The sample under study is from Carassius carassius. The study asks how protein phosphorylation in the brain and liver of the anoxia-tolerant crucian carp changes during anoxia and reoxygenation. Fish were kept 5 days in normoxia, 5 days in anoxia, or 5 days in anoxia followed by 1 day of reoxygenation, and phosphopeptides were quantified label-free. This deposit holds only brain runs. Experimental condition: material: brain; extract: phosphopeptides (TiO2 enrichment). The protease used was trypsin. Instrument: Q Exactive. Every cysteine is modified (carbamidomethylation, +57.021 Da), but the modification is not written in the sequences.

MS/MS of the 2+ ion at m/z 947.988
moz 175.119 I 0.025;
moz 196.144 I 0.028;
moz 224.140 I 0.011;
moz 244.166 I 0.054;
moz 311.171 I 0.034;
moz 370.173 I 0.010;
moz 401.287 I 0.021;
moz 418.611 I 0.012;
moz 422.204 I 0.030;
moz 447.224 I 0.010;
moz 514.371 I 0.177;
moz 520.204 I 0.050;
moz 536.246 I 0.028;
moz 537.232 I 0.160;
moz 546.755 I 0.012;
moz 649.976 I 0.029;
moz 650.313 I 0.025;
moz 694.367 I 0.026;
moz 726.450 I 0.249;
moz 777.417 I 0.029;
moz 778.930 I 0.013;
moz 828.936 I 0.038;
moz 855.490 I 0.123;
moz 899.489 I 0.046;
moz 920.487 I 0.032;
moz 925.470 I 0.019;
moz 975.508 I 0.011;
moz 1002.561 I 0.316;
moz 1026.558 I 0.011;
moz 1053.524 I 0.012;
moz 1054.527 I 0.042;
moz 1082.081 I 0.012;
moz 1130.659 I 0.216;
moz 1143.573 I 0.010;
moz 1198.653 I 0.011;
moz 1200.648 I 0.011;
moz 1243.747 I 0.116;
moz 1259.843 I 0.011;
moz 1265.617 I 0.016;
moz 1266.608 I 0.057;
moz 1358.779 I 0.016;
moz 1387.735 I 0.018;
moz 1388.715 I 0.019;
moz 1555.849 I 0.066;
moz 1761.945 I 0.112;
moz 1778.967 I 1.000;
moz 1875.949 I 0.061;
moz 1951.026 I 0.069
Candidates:
#1 QIS[+79.9663]QDIKFEPDILLR | 0.99
Chemical formula: C82H136N21O28P | Monoisotopic mass: 1893.9601 Da | Share of listed intensity explained: 39% | Backbone bonds with an ion: 9 of 14 | Precursor neutral mass: 1893.961 Da | Order not shown by the fragments: Q1-Q4, P10-D11
Peaks accounted for:
y8: 1002.561
y6: 726.450
y9: 1130.659
y4: 514.371
y7: 855.490
y10: 1243.747
y13-H3PO4: 1555.849
b3-H3PO4: 311.171
y1: 175.119
y3: 401.287
y11: 1358.779
b2-H2O: 224.140